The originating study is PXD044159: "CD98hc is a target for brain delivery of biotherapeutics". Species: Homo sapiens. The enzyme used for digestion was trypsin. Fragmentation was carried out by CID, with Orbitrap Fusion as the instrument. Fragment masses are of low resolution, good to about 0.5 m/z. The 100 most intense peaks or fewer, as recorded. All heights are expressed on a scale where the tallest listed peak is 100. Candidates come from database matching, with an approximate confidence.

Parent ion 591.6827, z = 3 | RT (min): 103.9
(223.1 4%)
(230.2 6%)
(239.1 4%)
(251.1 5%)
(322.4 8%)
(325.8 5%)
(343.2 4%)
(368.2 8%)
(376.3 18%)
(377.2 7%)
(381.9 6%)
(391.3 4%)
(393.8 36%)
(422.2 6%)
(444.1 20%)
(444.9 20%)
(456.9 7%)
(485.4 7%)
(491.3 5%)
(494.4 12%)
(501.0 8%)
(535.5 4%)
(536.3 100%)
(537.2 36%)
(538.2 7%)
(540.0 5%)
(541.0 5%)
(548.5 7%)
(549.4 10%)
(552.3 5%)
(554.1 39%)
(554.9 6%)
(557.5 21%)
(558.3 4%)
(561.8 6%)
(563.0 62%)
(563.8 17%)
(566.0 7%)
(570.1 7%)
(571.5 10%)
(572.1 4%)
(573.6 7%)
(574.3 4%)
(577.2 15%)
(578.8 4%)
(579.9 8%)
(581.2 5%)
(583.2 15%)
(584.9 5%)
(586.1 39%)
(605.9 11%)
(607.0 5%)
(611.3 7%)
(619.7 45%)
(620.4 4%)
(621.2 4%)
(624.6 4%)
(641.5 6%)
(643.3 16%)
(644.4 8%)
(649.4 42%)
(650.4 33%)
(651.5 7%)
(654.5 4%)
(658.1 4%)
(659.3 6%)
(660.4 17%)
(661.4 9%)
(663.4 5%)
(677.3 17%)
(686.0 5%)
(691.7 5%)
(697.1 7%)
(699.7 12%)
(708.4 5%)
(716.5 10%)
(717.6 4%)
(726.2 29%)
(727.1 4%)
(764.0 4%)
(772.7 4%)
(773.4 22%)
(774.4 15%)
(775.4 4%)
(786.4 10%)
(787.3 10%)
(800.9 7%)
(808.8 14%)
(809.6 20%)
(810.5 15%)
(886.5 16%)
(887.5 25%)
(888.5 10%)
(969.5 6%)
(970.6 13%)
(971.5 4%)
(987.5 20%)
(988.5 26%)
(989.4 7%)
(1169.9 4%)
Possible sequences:
- [TMT6plex]-LTSELITHIC[Carbamidomethyl]K[TMT6plex], very high
PTMs: a TMT 6/10/11-plex tag on the N-terminus, carbamidomethylation on C10 and a TMT 6/10/11-plex tag on K11; Formula: C73[13C]8H139N17[15N]2O22S; Error: -0.5 ppm; Explained intensity: 41%; Cleavages seen: 8 of 10; Protein match: Interferon-induced GTP-binding protein Mx1 (MX1, P20591); Taxon: Homo sapiens; Measured neutral mass: 1772.026 Da
Marked peaks:
| m/z | ion |
|---|---|
| 343.2 | b1 |
| 376.3 | y1 |
| 393.8 | y4(2+) |
| 494.4 | b7(2+) |
| 536.3 | y2 |
| 537.2 | y2 M+1 |
| 557.5 | y7(2+) |
| 563.0 | b8(2+) |
| 619.7 | b9(2+) |
| 649.4 | y3 |
| 660.4 | b4 |
| 661.4 | b4 M+1 |
| 699.7 | b10(2+) |
| 773.4 | b5 |
| 786.4 | y4 |
| 886.5 | b6 |
| 887.5 | y5 |
| 888.5 | y5 M+1 |
| 987.5 | b7 |